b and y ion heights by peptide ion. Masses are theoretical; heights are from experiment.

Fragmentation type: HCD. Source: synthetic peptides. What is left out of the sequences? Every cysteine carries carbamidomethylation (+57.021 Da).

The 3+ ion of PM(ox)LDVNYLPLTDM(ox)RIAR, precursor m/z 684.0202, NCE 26
175.119:6% [y1]
245.095:63% [b2]
331.692:23% [y5^2+]
358.180:15% [b3]
473.206:13% [b4]
544.798:12% [y9^2+]
572.275:7% [b5]
601.340:8% [y10^2+]
662.377:4% [y5]
682.871:13% [y11^2+]
686.318:4% [b6]
739.893:34% [y12^2+]
789.427:29% [y13^2+]
846.941:49% [y14^2+]
849.381:4% [b7]
902.952:6% [b15^2+]
903.483:100% [y15^2+]
938.471:2% [b16^2+]
962.465:2% [b8]
977.000:17% [y16^2+]
1088.588:1% [y9]

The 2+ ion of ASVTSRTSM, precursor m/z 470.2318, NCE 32
150.058:4% [y1]
159.076:11% [b2]
237.090:2% [y2]
494.239:4% [y4]
581.271:28% [y5]
602.326:3% [b6]
682.319:100% [y6]
703.373:1% [b7]
781.387:29% [y7]
790.405:1% [b8]
868.419:11% [y8]

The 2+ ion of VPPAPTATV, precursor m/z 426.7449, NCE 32
118.086:100% [y1]
197.128:52% [b2]
219.134:81% [y2]
294.181:9% [b3]
365.218:26% [b4]
488.271:12% [y5]
563.319:15% [b6]
634.356:75% [b7]
735.404:23% [b8]